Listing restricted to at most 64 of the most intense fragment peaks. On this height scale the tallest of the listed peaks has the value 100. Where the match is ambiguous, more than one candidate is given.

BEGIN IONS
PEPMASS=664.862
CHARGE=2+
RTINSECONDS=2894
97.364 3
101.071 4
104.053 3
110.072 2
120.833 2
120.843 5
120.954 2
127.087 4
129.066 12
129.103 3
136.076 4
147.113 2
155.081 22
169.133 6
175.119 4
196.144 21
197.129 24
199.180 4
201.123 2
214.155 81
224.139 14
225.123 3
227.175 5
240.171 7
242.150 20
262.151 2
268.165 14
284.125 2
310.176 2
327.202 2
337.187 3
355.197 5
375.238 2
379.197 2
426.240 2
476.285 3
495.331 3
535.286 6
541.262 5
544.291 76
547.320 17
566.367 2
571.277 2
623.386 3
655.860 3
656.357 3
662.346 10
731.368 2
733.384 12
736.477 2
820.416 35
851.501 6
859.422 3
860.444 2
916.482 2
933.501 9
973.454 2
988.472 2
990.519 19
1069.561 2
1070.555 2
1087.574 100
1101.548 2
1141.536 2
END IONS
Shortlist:
1) QIPGLSADATISR | near certain
Modified residues: none
Elemental formula: C56H97N17O20
Calculated monoisotopic mass: 1327.7096 Da
Explained intensity: 76%
Cleavages seen: 11 of 12
Stretches of unproven order: Q1-I2
Fragment assignments: 101.071 = a1; 127.087 = PG-CO internal; 155.081 = PG internal; 175.119 = y1; 201.123 = LS internal; 214.155 = a2; 224.139 = b2-H2O; 225.123 = b2-NH3; 242.150 = b2; 262.151 = y2; 268.165 = IPG internal; 355.197 = PGLS internal; 375.238 = y3; 379.197 = b4-NH3; 476.285 = y4; 535.286 = y11-H2O^2; 541.262 = PGLSAD internal; 544.291 = y11^2; 547.320 = y5; 655.860 = precursor-H2O^2; 656.357 = precursor-H2O^2 13C; 662.346 = y6; 733.384 = y7; 820.416 = y8; 916.482 = y9-NH3; 933.501 = y9; 990.519 = y10; 1069.561 = y11-H2O; 1070.555 = y11-NH3; 1087.574 = y11

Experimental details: Species sampled: Paracoccus denitrificans SD1. Experimental condition: material: cells. The enzyme used for digestion was trypsin. The spectra come from Orbitrap Exploris 480, and fragmentation was by HCD.